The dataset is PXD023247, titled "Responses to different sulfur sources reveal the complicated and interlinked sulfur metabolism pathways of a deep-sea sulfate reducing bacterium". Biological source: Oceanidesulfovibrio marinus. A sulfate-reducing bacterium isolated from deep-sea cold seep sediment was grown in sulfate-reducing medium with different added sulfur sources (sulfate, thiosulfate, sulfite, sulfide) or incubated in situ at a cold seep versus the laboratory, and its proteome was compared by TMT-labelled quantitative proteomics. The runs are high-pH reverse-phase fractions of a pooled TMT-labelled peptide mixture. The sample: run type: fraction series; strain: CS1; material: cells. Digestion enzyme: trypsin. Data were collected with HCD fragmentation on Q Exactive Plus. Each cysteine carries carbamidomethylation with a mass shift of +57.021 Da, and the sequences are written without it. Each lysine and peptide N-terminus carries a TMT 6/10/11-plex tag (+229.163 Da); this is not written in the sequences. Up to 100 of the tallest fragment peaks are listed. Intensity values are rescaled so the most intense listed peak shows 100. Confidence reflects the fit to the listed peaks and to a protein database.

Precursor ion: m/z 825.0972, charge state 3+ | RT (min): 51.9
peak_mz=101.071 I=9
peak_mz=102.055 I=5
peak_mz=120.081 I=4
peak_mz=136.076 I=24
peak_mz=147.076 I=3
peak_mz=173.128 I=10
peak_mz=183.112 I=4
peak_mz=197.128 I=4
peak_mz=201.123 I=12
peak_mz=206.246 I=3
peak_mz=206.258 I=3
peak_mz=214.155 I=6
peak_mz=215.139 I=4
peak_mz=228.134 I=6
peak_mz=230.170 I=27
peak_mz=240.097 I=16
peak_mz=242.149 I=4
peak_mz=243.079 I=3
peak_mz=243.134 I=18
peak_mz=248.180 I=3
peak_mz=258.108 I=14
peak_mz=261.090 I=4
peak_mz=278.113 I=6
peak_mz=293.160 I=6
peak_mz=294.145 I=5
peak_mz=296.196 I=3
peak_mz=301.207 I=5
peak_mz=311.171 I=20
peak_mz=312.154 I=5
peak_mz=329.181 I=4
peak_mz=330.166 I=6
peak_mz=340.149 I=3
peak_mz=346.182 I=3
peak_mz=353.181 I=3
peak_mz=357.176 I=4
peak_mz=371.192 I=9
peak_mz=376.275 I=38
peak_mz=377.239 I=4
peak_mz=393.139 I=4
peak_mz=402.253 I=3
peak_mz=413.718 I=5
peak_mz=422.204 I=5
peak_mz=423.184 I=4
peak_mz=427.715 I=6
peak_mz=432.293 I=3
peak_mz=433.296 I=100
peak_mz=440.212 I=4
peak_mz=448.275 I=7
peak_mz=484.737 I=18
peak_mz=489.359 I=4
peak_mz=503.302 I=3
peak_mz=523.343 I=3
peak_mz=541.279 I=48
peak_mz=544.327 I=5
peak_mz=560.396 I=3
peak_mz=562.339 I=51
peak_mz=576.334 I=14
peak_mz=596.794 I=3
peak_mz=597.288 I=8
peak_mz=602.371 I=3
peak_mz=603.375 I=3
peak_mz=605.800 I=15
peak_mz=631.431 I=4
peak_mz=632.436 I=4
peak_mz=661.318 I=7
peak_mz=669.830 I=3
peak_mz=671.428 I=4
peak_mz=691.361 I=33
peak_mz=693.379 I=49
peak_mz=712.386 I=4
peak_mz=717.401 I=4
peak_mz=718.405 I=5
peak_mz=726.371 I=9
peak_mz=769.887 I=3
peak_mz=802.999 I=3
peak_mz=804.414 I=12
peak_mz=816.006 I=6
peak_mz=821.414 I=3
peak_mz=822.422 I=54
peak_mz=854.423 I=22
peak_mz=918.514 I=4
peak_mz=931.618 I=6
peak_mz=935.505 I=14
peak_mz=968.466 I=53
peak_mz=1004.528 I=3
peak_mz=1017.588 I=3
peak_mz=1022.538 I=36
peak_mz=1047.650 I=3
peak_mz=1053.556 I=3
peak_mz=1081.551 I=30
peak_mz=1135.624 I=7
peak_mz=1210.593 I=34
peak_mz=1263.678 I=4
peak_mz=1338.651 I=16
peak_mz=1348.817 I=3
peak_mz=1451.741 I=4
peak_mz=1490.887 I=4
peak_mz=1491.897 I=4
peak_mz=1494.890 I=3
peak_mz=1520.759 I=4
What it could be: {"FAQDYNLEQISIEMEGK": 0.99}
Chemical formula: C104[13C]8H175N23[15N]2O35S; Theoretical neutral mass: 2472.2612 Da; Precursor error: +3.5 ppm; Share of listed intensity explained: 76%; Cleavages seen: 16 of 16; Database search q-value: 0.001; Termini: one end was not made by the enzyme; Stretches of unproven order: none
Peak labels:
  376.28 y1
  433.30 y2
  562.34 y3
  693.38 y4
  822.42 y5
  935.51 y6
  1022.54 y7
  1135.62 y8
  1263.68 y9
  377.24 b1
  448.28 b2
  576.33 b3
  691.36 b4
  854.42 b5
  968.47 b6
  1081.55 b7
  1210.59 b8
  1338.65 b9
  1451.74 b10
  544.33 y3-H2O
  804.41 y5-H2O
  1004.53 y7-H2O
  1520.76 b11-H2O
  1053.56 a7
  173.13 internal IS-CO
  183.11 internal IS-H2O
  201.12 internal IS
  214.16 internal QI-CO
  215.14 internal LE-CO
  228.13 internal NL
  240.10 internal EQ-H2O
  242.15 internal QI
  243.08 internal EM-H2O
  243.13 internal LE
  258.11 internal EQ
  261.09 internal EM
  278.11 internal YN
  311.17 internal QIS-H2O
  312.15 internal SIE-H2O
  329.18 internal QIS
  330.17 internal SIE
  353.18 internal LEQ-H2O
  357.18 internal NLE
  371.19 internal LEQ
  393.14 internal DYN
  101.07 imm(Q)
  102.06 imm(E)
  120.08 imm(F)
  136.08 imm(Y)
  230.17 whole tag